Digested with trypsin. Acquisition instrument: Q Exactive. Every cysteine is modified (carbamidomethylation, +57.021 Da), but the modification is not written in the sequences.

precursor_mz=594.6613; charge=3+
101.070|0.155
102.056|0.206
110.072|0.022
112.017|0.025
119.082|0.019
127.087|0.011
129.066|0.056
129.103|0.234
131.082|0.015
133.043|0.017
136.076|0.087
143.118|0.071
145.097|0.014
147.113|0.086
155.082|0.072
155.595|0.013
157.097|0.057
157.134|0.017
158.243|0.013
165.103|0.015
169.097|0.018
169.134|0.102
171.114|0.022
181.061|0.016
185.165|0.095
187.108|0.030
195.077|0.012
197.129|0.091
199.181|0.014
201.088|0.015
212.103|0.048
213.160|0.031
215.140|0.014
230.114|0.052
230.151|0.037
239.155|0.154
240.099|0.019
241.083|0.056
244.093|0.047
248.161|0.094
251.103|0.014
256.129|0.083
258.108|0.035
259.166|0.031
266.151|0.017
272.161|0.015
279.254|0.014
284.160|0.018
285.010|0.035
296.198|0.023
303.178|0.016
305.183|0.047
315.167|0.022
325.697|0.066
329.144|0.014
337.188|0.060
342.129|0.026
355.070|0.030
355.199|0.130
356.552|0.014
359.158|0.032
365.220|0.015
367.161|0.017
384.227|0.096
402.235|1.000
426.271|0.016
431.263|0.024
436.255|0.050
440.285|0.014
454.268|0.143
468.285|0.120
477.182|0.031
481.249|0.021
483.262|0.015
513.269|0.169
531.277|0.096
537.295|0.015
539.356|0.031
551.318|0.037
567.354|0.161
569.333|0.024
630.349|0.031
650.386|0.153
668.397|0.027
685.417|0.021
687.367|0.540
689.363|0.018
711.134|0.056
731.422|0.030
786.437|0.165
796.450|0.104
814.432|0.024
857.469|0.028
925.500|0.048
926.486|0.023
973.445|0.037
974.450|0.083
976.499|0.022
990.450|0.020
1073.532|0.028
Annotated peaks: 101.070 is imm Q | 102.056 is imm E | 127.087 is internal PG-CO | 129.103 is y1-H2O | 143.118 is internal AV-CO | 147.113 is y1 | 155.082 is internal PG | 157.097 is internal VG | 169.097 is internal VS-H2O | 169.134 is a2 | 171.114 is internal AV | 187.108 is internal VS | 197.129 is b2 | 201.088 is internal EA | 212.103 is internal TQ-H2O | 215.140 is internal IT | 230.114 is internal TQ | 230.151 is y2-H2O | 240.099 is internal QE-H2O | 248.161 is y2 | 256.129 is internal PGT | 258.108 is internal QE | 266.151 is internal PVS-H2O | 272.161 is internal SAI | 284.160 is internal PVS | 296.198 is b3 | 305.183 is y3 | 329.144 is internal QEA | 355.199 is internal PVSA | 359.158 is internal TQE | 365.220 is b4-H2O | 384.227 is y4-H2O | 402.235 is y4 | 426.271 is a5 | 436.255 is b5-H2O | 454.268 is b5 | 468.285 is internal PVSAI | 513.269 is y5-H2O | 531.277 is y5 | 539.356 is a6 | 567.354 is b6 | 569.333 is internal PVSAIT | 630.349 is y6 | 650.386 is b7-H2O | 668.397 is b7 | 687.367 is y7 | 786.437 is y8 | 796.450 is b8 | 857.469 is y9 | 925.500 is b9
Peptide call: VPVSAITQEAVGVEPGTK
Confidence in the match: secure, 99%
Also possible: n/a
Formula: C78H132N20O27
Monoisotopic mass: 1780.9571 Da
Precursor mass error: +2.8 ppm
Matched intensity: 75%
Bond coverage: 15 of 17
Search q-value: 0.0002
Order not shown by the fragments: V1-P2, S4-A5